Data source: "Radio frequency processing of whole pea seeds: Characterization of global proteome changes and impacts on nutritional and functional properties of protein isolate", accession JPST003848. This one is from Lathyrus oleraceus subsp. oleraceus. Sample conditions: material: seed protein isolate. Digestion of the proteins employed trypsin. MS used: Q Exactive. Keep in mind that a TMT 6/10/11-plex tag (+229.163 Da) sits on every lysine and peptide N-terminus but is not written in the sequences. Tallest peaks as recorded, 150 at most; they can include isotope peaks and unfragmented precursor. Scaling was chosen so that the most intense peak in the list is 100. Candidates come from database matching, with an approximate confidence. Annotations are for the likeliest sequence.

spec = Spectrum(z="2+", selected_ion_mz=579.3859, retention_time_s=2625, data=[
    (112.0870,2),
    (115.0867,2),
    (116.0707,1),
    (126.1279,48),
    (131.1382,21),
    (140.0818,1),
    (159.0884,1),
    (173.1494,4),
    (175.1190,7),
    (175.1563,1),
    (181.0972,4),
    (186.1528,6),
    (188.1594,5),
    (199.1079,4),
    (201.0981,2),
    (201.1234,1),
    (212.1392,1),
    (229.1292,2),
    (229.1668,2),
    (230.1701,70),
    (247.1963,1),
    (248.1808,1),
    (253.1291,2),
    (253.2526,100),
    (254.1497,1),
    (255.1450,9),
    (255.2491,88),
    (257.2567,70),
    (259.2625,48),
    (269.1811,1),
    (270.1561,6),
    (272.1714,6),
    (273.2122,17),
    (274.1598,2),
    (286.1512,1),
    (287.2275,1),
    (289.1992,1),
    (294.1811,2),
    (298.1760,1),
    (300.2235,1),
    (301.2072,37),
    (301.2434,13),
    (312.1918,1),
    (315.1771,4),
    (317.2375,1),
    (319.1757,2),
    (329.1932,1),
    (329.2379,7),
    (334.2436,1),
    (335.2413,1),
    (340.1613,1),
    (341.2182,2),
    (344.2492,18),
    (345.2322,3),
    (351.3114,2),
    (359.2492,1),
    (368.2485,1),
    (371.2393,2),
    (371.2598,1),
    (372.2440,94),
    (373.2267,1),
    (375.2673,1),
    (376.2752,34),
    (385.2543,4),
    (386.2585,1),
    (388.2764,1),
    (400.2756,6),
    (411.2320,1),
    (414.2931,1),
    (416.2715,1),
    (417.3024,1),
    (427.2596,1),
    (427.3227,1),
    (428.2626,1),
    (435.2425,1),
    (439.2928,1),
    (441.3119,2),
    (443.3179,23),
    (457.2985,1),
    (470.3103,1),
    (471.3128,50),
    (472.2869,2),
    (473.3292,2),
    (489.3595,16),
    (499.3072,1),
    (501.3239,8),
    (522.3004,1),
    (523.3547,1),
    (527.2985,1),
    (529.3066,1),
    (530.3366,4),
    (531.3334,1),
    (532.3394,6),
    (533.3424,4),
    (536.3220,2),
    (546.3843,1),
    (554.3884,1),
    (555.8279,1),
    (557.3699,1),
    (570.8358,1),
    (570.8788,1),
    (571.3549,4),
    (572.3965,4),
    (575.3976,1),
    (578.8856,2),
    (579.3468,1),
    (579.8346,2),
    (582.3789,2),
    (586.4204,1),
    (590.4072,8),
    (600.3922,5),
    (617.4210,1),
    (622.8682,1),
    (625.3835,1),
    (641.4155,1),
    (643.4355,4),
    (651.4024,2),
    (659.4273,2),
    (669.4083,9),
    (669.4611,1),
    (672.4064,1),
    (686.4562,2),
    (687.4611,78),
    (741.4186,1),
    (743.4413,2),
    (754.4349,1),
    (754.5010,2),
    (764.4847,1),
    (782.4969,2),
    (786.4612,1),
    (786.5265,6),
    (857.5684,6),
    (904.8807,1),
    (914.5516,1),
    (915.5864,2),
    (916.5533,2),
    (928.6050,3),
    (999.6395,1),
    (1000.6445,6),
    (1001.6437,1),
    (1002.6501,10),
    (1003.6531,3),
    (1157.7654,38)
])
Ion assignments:
* 372.2440 = b2
* 687.4611 = y4
* 230.1701 = intact tag
* 471.3128 = b3
* 126.1279 = reporter
* 1157.7654 = p
* 301.2072 = b1
* 376.2752 = y1
* 443.3179 = a3
* 131.1382 = reporter
* 344.2492 = a2
* 273.2122 = a1
* 489.3595 = y2
* 669.4083 = b5
* 590.4072 = y3
* 786.5265 = y5
* 857.5684 = y6
* 572.3965 = y3-18
* 385.2543 = y5-17(2+)
* 782.4969 = b6
* 651.4024 = b5-18
* 294.1811 = internal-PTI-18
* 754.5010 = a6
* 764.4847 = b6-18
* 641.4155 = a5
* 298.1760 = internal-VPT
* 312.1918 = internal-PTI
* 570.8788 = p-17(2+)
* 359.2492 = y1-17
Top candidate: AAVPTIK (99%)
PTMs: only the fixed ones | Theoretical neutral mass: 1156.7585 Da | Error: -1.1 ppm | Explained intensity: 52% | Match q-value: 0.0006 | Protein's organism: Pisum sativum | Observed mass: 1156.757 Da